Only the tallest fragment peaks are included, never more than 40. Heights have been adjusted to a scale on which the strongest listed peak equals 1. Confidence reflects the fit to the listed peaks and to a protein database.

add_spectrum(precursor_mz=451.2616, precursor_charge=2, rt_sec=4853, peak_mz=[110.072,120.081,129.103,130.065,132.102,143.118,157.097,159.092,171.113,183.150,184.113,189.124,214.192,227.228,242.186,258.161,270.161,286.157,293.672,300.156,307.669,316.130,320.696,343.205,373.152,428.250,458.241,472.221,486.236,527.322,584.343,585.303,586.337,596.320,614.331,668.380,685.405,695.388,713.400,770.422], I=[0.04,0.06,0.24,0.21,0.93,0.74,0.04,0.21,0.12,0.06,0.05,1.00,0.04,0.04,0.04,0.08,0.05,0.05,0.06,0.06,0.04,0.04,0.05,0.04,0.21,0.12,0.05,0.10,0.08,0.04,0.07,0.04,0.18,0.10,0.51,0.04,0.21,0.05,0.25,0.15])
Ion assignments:
m/z 129.10: internal VG-CO
m/z 132.10: y1
m/z 157.10: internal VG
m/z 159.09: immonium W
m/z 171.11: y2-H2O
m/z 189.12: y2
m/z 214.19: a2
m/z 242.19: b2
m/z 258.16: internal WV-CO
m/z 286.16: internal WV
m/z 300.16: internal LGE
m/z 307.67: b5^2
m/z 316.13: internal EW
m/z 373.15: internal GEW
m/z 428.25: b4
m/z 472.22: internal GEWV
m/z 486.24: internal LGEW
m/z 585.30: y5-H2O
m/z 586.34: a5
m/z 596.32: b5-H2O
m/z 614.33: b5
m/z 685.41: a6
m/z 695.39: b6-H2O
m/z 713.40: b6
m/z 770.42: b7
Call: KLGEWVGL
How sure: 0.99
Modifications: none
Elemental formula: C43H68N10O11
Source protein: 40S ribosomal protein S12 (rps12, Q6PC90)
Position in protein: 84-91

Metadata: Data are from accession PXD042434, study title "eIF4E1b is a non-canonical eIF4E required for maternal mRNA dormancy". The biological source of the sample is Danio rerio. For digestion, trypsin was used. Ions fragmented via HCD.